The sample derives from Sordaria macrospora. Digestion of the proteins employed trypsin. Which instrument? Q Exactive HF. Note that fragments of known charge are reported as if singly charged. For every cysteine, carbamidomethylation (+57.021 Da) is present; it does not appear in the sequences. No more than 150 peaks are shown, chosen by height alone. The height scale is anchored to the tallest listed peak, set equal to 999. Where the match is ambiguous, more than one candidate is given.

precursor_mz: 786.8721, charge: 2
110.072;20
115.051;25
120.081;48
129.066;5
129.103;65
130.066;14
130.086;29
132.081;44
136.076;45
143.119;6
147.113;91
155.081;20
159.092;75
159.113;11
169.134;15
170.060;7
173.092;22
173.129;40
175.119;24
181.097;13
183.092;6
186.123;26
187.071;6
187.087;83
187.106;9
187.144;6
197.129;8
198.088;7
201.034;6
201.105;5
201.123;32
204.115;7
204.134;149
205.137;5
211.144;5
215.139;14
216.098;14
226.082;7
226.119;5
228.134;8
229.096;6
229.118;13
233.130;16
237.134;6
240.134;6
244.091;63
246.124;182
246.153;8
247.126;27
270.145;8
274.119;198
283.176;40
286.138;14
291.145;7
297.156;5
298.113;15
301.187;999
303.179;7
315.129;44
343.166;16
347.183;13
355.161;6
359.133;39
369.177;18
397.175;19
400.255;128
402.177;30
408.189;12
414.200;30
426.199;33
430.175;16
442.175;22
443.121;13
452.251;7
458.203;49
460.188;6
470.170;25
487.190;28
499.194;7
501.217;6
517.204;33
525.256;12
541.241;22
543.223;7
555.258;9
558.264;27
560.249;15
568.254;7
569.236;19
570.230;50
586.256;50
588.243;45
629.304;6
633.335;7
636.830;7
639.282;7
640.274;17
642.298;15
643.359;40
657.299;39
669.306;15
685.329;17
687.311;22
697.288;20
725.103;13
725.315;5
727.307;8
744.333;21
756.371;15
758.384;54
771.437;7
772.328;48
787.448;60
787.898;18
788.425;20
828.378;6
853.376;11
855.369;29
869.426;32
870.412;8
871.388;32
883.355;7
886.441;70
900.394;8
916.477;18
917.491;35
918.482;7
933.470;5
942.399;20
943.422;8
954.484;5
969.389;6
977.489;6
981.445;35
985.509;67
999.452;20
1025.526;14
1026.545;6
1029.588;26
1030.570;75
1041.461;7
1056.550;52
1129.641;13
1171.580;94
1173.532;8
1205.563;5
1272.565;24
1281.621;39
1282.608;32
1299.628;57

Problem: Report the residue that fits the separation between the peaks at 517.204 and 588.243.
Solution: Peak-to-peak difference 71.039; matches alanine (A), residue mass 71.037.

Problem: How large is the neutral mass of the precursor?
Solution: Mass (neutral) 1571.730 Da, computed as (m/z − 1.00728) × 2.

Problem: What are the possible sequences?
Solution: SWQDAVQDGWVPGK (0.99)

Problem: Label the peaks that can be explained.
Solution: y1-H2O = 129.103, y1-NH3 = 130.086, y1 = 147.113, int. PG = 155.081, W immonium = 159.092, int. VP-CO = 169.134, y2-H2O = 186.123, int. DA = 187.071, y2-NH3 = 187.106, int. VP = 197.129, y2 = 204.134, y2 M+1 = 205.137, int. QD-CO = 216.098, int. VQ = 228.134, int. QD = 244.091, a2 = 246.124, a2 M+1 = 247.126, b2 = 274.119, y3-H2O = 283.176, int. DAV = 286.138, y3 = 301.187, int. QDA = 315.129, int. DGW = 359.133, y4 = 400.255, b3 = 402.177, int. QDAV = 414.200, int. WQD = 430.175, int. DGWV = 458.203, b4-H2O = 499.194, b4 = 517.204, a5 = 560.249, b5-H2O = 570.230, b5 = 588.243, y6 = 643.359, b6-H2O = 669.306, b6 = 687.311, y7 = 758.384, y8 = 886.441, y9 = 985.509, y10 = 1056.550, y11 = 1171.580, b11 = 1272.565, y12-H2O = 1281.621, y12-NH3 = 1282.608, y12 = 1299.628